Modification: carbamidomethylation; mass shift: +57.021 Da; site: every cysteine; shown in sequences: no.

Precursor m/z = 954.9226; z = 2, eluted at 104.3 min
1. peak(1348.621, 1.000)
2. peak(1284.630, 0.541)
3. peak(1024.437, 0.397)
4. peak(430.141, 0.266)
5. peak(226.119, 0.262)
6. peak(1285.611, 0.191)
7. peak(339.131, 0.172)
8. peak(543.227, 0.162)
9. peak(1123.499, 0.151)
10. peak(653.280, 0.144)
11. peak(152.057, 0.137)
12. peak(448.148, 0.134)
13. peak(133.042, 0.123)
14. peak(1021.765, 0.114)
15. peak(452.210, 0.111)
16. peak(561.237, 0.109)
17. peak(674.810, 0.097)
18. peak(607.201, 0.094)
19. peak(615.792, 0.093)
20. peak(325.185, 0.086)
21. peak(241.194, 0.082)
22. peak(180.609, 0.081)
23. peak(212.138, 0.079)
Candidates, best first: {"EGTCLPQVGQWNMM(ox)NK": 0.50, "EGTCLPQVGQWNM(ox)MNK": 0.40}
Peaks accounted for (best match): 133.042: immonium C(cam), 226.119: int PQ, 325.185: int PQV, 430.141: b4-18, 448.148: b4, 543.227: b5-18, 561.237: b5, 653.280: y5, 674.810: y11(2+), 1024.437: y8, 1123.499: y9, 1348.621: y11

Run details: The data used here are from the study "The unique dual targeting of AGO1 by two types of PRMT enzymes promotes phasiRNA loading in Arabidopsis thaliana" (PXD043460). Sample: Arabidopsis thaliana. The study examines arginine methylation of the Arabidopsis silencing effector AGO1 and the PRMT enzymes responsible. An AGO1 protein band excised from SDS-PAGE was digested and analysed by LC-MS/MS to map symmetric and asymmetric arginine dimethylation sites. SDS-PAGE band excised, reduced (DTT), alkylated (iodoacetamide), in-gel trypsin digest; nanoLC C18 (Easy-nLC 1000) coupled to Q Exactive Plus, positive mode, DDA top10 HCD. The sample: extract: in-gel trypsin digest. The proteins had been digested by trypsin.